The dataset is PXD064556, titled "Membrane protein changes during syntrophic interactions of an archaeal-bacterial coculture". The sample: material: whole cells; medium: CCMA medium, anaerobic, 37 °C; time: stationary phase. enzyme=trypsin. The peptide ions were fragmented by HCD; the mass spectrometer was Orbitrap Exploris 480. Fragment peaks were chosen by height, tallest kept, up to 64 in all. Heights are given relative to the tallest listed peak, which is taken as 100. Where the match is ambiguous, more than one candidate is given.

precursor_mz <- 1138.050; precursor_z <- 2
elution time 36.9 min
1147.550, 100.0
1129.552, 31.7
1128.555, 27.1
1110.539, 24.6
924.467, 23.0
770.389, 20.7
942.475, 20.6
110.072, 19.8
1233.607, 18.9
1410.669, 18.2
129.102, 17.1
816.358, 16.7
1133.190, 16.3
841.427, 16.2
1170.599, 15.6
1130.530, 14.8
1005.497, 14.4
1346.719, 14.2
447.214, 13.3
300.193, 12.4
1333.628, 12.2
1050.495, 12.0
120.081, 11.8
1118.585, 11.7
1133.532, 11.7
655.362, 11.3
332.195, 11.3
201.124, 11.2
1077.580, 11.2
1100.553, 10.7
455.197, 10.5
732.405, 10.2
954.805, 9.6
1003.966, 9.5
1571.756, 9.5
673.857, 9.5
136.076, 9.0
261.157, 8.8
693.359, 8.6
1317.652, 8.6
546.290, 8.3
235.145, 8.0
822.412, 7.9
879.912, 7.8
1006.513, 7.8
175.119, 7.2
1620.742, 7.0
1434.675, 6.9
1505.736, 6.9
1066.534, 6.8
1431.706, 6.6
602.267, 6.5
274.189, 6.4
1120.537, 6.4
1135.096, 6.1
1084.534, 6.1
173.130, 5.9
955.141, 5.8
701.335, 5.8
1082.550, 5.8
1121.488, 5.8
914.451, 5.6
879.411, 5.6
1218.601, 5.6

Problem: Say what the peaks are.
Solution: 261.157: y2 +NK, 332.195: y3 +A, 447.214: y4 +D, 546.290: y5 +V, 693.359: y6 +F, 822.412: y7 +E, 1050.495: y9 +PM, 1147.550: y10 +P, 1333.628: y11 +W, 1434.675: y12 +T, 1505.736: y13 +A, 1620.742: y14 +D, 879.411: y15++ +H, 201.124: b2 +TV, 300.193: b3 +V, 655.362: b6 +FAH, 770.389: b7 +D, 841.427: b8 +A, 942.475: b9 +T, 1128.555: b10 +W, 129.102: y1-H2O, 1130.530: y10-NH3, 924.467: b9-H2O, 1110.539: b10-H2O, 173.130: a2, 1100.553: a10, 1129.552: precursor-NH3++, 455.197: int. PPME, 602.267: int. PPMEF, 701.335: int. PPMEFV, 110.072: imm. H, 120.081: imm. F, 879.912: y15++ iso1

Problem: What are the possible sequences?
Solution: TVVFAHDATWPPMEFVDANK (0.99)